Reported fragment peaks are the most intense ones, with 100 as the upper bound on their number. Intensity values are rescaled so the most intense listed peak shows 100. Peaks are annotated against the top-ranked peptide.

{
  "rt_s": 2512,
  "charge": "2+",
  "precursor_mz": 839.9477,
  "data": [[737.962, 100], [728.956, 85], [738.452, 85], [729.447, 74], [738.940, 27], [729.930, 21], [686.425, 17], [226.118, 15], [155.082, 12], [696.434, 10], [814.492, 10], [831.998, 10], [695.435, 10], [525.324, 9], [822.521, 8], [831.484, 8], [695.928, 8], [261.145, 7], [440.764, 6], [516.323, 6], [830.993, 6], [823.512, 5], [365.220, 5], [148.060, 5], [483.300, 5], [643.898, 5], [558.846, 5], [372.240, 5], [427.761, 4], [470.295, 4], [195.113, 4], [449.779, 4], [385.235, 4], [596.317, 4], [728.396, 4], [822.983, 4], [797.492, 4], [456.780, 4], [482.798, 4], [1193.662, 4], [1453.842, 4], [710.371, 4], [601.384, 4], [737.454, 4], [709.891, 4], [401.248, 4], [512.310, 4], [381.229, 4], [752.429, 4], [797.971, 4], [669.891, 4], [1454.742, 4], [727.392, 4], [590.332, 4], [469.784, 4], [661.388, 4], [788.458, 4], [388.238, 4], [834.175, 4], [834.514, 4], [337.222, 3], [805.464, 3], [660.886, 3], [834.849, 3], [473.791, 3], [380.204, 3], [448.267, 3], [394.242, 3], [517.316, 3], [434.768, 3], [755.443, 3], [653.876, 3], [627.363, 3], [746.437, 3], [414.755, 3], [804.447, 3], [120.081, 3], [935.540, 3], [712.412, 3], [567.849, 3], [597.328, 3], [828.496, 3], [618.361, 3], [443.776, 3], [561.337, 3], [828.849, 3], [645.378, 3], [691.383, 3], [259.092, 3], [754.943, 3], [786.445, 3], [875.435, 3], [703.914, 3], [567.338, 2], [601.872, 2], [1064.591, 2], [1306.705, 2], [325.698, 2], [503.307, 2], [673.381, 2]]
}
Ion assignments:
148.06: y1 +E
261.15: y2 +L
875.44: y7
727.39: y13++
155.08: b2 +PG
226.12: b3 +A
590.33: b7
691.38: b8 +T
786.45: b9-H2O
Best match: PGAPGPLTLKEVEELE (0.90)
Theoretical neutral mass: 1677.8825 Da
Error: -1.0 ppm
Share of listed intensity explained: 7%
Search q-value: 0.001
Protein: Zyxin (ZYX, Q15942)
Order not fixed by the main ion series: P1-G2, P4-L7, K10-E14

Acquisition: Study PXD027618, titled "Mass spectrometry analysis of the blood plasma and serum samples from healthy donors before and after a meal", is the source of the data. Material from Homo sapiens was analysed. Healthy donors gave serum before a meal and 3, 5, 7 and 9 h after a meal to follow how microbiota-derived (non-human) peptides in the bloodstream change over time after food intake. Serum peptidomes were searched against a combined human and human-microbiota protein database. Recorded for this sample: material: blood serum; clinical group: healthy; extract: endogenous peptides (below 10 kDa ultrafiltrate, C18 desalted). Protease digestion: not performed. Acquisition instrument: Q Exactive HF.